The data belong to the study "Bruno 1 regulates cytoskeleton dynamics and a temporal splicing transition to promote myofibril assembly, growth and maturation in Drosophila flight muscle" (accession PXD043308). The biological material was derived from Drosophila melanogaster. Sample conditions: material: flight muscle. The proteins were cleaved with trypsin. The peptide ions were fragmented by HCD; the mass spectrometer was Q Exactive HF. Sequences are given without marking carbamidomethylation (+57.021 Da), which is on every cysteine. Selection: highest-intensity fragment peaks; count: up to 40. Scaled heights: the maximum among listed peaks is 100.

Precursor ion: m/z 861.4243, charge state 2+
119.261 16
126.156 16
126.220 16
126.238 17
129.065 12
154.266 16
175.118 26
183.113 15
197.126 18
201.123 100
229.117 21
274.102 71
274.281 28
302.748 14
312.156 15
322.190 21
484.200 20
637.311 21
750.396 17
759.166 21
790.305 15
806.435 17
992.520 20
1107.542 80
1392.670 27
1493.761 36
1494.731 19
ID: EVTGDIDELLEWFR
ID confidence: high
Other candidates: none
Modifications: none
Molecular formula: C78H116N18O26
Calculated mass: 1720.8308 Da
Precursor error: +1.9 ppm
Explained intensity: 62%
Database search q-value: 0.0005
From protein: Short stop, isoform H (shot, A1Z9J3)
Residues: 6982-6995
Neutral mass: 1720.834 Da
Fragment annotation: 175.118 -> y1 | 322.190 -> y2 | 637.311 -> y4 | 750.396 -> y5 | 992.520 -> y7 | 1107.542 -> y8 | 1392.670 -> y11 | 229.117 -> b2 | 312.156 -> b3-H2O | 484.200 -> b5-H2O | 201.123 -> a2 | 274.102 -> int TGD